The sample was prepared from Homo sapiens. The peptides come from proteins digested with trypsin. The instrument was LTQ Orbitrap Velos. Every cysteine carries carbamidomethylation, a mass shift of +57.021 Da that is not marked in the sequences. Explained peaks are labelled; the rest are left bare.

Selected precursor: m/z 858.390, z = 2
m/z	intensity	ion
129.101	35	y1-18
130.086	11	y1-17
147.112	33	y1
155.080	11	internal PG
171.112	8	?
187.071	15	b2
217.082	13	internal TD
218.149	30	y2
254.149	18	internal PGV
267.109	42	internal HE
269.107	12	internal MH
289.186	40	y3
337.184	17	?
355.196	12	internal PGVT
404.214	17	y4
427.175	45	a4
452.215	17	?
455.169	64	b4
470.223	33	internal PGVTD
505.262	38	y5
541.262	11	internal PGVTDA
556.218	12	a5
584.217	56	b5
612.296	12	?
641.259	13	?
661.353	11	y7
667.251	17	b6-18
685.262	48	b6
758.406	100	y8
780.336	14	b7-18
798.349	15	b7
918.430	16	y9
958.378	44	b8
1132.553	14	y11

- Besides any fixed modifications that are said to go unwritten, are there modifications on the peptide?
  Negative.

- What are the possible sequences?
  1) DAMHETLCPGVTDAAK, 99%